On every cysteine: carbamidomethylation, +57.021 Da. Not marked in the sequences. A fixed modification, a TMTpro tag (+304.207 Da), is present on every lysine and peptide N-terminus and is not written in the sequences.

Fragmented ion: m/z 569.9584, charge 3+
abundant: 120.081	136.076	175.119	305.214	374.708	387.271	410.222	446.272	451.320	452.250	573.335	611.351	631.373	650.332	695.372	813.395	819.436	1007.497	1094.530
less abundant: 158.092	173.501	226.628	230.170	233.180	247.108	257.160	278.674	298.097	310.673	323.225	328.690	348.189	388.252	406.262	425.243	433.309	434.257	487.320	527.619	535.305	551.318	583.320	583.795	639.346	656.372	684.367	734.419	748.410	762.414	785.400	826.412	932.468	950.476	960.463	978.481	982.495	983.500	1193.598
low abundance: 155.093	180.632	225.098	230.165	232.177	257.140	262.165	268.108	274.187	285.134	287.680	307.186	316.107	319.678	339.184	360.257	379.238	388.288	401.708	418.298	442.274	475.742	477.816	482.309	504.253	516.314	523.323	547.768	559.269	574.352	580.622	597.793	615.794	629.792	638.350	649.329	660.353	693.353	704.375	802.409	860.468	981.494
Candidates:
1) TEDYFHCK (prob. 99%)
Modified residues: only the fixed ones
Elemental formula: C64[13C]14H116N14[15N]4O22S
Theoretical neutral mass: 1706.8583 Da
Precursor mass error: -2.9 ppm
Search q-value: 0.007
Protein: Tudor domain-containing protein 7 (Tdrd7, Q9R1R4)
Protein positions: 701-708
Species: Rattus norvegicus
Interpreted peaks: 451.320 y1; 611.351 y2; 748.410 y3; 374.708 y3^2; 406.262 b1; 535.305 b2; 650.332 b3; 813.395 b4; 960.463 b5; 433.309 y1-H2O; 785.400 a4; 932.468 a5; 120.081 imm. F; 136.076 imm. Y; 305.214 tag ion

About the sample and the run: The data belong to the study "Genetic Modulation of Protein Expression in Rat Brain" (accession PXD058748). The sample material stems from Rattus norvegicus. Recorded for this sample: material: whole brain. Digestion enzyme: trypsin. The instrument in this experiment was Orbitrap Fusion; ions were fragmented by HCD.